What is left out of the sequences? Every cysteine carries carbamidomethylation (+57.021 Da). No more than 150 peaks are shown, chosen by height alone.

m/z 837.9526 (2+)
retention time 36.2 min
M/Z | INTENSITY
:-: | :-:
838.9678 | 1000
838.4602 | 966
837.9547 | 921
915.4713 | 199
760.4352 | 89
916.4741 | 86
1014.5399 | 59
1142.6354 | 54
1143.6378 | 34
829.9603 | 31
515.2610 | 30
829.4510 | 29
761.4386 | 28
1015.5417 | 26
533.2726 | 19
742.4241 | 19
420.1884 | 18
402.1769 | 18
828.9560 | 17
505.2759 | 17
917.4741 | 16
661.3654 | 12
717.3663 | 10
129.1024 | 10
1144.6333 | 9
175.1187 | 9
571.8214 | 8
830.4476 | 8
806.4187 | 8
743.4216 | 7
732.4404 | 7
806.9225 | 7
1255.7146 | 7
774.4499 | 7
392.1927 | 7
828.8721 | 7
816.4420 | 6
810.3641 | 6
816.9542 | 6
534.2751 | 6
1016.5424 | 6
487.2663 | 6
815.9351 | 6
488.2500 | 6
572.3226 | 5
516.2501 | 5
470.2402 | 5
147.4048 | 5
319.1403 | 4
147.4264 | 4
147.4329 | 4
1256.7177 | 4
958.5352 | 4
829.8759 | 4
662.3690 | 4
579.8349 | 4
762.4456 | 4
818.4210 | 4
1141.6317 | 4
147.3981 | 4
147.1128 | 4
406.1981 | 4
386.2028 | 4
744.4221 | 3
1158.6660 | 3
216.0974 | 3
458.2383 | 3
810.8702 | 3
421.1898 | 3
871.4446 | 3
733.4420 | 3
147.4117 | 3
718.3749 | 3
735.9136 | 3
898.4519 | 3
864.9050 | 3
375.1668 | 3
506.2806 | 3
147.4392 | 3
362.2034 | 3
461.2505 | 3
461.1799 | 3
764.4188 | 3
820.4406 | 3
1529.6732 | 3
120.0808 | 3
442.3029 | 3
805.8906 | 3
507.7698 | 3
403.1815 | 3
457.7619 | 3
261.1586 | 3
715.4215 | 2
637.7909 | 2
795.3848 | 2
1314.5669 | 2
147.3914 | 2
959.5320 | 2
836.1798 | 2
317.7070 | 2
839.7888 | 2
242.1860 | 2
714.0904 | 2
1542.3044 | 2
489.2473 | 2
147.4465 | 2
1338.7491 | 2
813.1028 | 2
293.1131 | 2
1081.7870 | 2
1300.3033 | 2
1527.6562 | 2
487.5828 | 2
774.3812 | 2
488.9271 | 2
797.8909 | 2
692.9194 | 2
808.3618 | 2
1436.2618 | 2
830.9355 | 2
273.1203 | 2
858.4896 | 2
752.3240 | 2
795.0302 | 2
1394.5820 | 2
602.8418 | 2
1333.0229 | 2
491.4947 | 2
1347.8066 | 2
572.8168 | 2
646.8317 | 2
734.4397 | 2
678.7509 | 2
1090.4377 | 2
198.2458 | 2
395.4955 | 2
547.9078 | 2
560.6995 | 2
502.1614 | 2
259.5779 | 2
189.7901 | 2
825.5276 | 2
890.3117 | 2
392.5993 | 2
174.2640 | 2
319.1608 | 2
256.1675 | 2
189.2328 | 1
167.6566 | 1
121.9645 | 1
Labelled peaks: 175.1187: y1, 717.3663: y6, 818.4210: y7, 915.4713: y8, 458.2383: y8^2, 1014.5399: y9, 507.7698: y9^2, 1142.6354: y10, 571.8214: y10^2, 1255.7146: y11, 735.9136: y13^2, 764.4188: y14^2, 319.1403: b3, 420.1884: b4, 533.2726: b5, 661.3654: b6, 760.4352: b7, 958.5352: b9, 898.4519: y8-NH3, 1338.7491: y12-H2O, 402.1769: b4-H2O, 515.2610: b5-H2O, 516.2501: b5-NH3, 742.4241: b7-H2O, 392.1927: a4, 505.2759: a5, 732.4404: a7, 828.9560: p-H2O^2, 837.9547: p^2, 216.0974: internal NT, 242.1860: internal IK, 273.1203: internal GNT, 375.1668: internal LCT, 386.2028: internal GNTI, 442.3029: internal TIKV, 120.0808: F immonium, 403.1815: b4-H2O 13C, 421.1898: b4 13C, 506.2806: a5 13C, 534.2751: b5 13C, 572.3226: y10^2 13C, 662.3690: b6 13C, 718.3749: y6 13C, 733.4420: a7 13C, 734.4397: a7 13C2, 743.4216: b7-H2O 13C, 744.4221: b7-H2O 13C2, 761.4386: b7 13C, 762.4456: b7 13C2, 829.4510: p-H2O^2 13C, 829.9603: p-H2O^2 13C2, 838.4602: p^2 13C, 838.9678: p^2 13C2, 916.4741: y8 13C, 917.4741: y8 13C2, 959.5320: b9 13C, 1015.5417: y9 13C, 1016.5424: y9 13C2, 1143.6378: y10 13C, 1144.6333: y10 13C2, 1256.7177: y11 13C
Potential peptides:
  FGNTIKVPTPLCTAR, probability 0.99
Error: -1.0 ppm | Bonds covered: 10 of 14

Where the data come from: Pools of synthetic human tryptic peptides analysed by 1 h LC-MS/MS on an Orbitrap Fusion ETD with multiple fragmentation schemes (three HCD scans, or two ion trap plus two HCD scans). Recorded for this sample: run type: standard. Fragmentation was done with HCD. Sample: chemically synthesised peptides.